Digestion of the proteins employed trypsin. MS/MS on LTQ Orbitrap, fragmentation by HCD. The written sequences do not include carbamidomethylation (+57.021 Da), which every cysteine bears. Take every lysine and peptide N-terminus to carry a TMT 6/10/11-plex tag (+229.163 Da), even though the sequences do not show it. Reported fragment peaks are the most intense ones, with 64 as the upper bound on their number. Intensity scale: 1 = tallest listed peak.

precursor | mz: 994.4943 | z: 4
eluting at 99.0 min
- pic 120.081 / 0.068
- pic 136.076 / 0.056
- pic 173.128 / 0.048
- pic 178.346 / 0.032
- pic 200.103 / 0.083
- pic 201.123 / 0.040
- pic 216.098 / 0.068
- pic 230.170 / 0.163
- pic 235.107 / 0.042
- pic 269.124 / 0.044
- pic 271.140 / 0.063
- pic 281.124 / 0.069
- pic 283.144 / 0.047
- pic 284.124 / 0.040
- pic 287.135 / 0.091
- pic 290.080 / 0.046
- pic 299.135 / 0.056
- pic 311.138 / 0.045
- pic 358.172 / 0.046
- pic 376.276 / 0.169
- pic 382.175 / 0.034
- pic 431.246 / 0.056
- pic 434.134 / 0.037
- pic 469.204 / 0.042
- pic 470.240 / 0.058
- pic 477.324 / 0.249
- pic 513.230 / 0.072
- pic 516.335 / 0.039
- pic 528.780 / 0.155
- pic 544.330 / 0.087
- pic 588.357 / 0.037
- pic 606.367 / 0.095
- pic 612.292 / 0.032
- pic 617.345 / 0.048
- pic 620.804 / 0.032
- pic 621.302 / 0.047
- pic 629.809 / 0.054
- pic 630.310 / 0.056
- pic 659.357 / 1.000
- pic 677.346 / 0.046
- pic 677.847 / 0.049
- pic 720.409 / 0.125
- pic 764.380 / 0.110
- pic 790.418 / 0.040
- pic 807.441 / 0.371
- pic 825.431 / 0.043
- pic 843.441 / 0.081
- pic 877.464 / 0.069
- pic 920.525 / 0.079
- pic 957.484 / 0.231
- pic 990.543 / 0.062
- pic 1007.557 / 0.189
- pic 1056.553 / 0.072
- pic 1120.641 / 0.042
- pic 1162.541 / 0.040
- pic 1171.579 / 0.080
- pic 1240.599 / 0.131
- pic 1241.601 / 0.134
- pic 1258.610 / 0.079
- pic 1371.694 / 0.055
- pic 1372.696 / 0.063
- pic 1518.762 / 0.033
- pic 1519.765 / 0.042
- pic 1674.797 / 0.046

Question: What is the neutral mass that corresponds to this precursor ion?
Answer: M = (m/z − 1.00728) × 4 = 3973.948 Da.

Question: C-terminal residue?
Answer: The residue is lysine (K).

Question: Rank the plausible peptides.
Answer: SNLDPSNVDSLFYAAQASQALSGCEISISNETK
Posterior probability: 99%

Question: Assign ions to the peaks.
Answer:
120.081  Imm-F
136.076  Imm-Y
173.128  internal-SL-CO
200.103  internal-AQ
201.123  internal-SL
216.098  internal-SQ
230.170  cleaved tag
235.107  internal-YA
269.124  internal-QAS-H2O
271.140  internal-AAQ
281.124  internal-PSN-H2O
283.144  internal-FY-CO
287.135  internal-QAS
290.080  internal-CE
299.135  internal-PSN
311.138  internal-FY
358.172  internal-AQAS
376.276  y1
382.175  internal-FYA
431.246  b2
434.134  internal-SGCE
477.324  y2
513.230  internal-PSNVD
516.335  a3
544.330  b3
588.357  y3-H2O
606.367  y3
659.357  b4
720.409  y4
790.418  y5-NH3
807.441  y5
825.431  b6-H2O
843.441  b6
920.525  y6
957.484  b7
1007.557  y7
1056.553  b8
1120.641  y8
1171.579  b9
1240.599  b10-H2O
1241.601  b10-H2O 13C
1258.610  b10
1371.694  b11
1372.696  b11 13C
1518.762  b12
1519.765  b12 13C

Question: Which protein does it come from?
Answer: Dolichyl-diphosphooligosaccharide--protein glycosyltransferase subunit 2 (RPN2, P04844, Homo sapiens), residues 77 to 109.

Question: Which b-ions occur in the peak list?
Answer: b2, b3, b4, b6, b7, b8, b9, b10, b11 and b12.

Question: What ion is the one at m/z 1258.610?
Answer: The peak at m/z 1258.610 is the ion b10, which here means the first 10 residues (SNLDPSNVDS), charge 1+.